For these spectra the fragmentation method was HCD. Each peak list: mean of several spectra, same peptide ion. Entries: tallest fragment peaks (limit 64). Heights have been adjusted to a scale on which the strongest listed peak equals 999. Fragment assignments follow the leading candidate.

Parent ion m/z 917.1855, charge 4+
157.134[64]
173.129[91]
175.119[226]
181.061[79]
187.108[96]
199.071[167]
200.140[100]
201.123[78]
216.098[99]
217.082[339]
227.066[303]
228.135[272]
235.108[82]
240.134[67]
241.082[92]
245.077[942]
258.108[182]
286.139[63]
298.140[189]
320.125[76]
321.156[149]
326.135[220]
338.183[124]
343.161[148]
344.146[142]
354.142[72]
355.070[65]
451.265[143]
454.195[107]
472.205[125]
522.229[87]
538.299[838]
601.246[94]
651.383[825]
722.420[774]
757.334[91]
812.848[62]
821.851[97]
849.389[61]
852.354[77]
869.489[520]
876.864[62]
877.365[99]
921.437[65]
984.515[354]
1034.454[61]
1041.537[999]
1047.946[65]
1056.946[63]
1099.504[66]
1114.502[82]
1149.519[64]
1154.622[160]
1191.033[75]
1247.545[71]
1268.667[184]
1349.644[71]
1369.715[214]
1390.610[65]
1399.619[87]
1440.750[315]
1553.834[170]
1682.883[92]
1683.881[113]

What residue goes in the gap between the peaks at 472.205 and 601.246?
The spacing of 129.041 matches glutamate (E), whose residue mass is 129.043.

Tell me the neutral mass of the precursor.
By the relation M = (m/z − 1.00728) × 4, M is 3664.713 Da.

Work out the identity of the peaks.
175.119 is y(1) +R | 338.183 is y(2) +Y | 451.265 is y(3) +L | 538.299 is y(4) +S | 651.383 is y(5) +I | 722.420 is y(6) +A | 869.489 is y(7) +F | 984.515 is y(8) +D | 1041.537 is y(9) +G | 1154.622 is y(10) +L | 1268.667 is y(11) +N | 1369.715 is y(12) +T | 1440.750 is y(13) +A | 1553.834 is y(14) +I | 1682.883 is y(15) +E | 245.077 is b(2) +ED | 344.146 is b(3) +V | 472.205 is b(4) +Q | 601.246 is b(5) +E | 1056.946 is b(19) 2+ | 321.156 is y(2)-NH3 | 227.066 is b(2)-H2O | 326.135 is b(3)-H2O | 454.195 is b(4)-H2O | 1047.946 is b(19)-H2O 2+ | 1191.033 is b(22)-NH3 2+ | 1247.545 is b(23)-H2O 2+ | 1390.610 is b(26)-NH3 2+ | 217.082 is a(2) | 173.129 is internal IS-CO | 200.140 is internal VQ-CO | 201.123 is internal IS | 216.098 is internal SQ | 228.135 is internal VQ | 258.108 is internal QE | 286.139 is internal LGD | 320.125 is internal GDF | 343.161 is internal DVQ | 354.142 is internal SHE | 522.229 is internal PASHE | 1683.881 is y(15) M+1

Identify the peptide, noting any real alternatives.
EDVQETDTSQKDQSPASHEIATNLGDFAISLYR
Conf.: 99%
Competing matches: nothing close

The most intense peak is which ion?
The peak at m/z 1041.537 is y(9): the last 9 residues (GDFAISLYR), charge 1+.

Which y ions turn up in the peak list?
y1, y2, y3, y4, y5, y6, y7, y8, y9, y10, y11, y12, y13, y14 and y15.

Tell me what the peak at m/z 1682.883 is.
Ion: y(15). m/z: 1682.883. Corresponds to the last 15 residues (EIATNLGDFAISLYR), charge 1+.